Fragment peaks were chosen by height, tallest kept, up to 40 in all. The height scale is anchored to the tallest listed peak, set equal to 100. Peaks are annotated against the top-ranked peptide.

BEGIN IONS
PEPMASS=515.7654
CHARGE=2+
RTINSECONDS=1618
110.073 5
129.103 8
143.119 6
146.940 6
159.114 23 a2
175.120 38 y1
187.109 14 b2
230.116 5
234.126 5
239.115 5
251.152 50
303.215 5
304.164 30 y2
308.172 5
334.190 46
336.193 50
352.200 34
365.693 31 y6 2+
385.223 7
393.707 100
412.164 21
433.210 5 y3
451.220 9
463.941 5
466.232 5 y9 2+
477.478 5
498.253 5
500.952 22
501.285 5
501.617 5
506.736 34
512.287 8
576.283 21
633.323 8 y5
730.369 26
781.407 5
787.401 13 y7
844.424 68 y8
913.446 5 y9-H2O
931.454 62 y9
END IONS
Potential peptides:
* VSGGPSLEQ[Deamidated]R (99%)
PTMs: deamidation on Q9
Elemental formula: C42H71N13O17
Monoisotopic mass: 1029.5091 Da
Matched intensity: 37%
Backbone bonds with an ion: 8 of 9
Protein match: Eukaryotic translation initiation factor 3 subunit L (EIF3L, Q9Y262)
Organism: Homo sapiens
Stretches of unproven order: S6-L7

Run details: The biological material was derived from Homo sapiens. Digest: trypsin. Fragmentation method: HCD.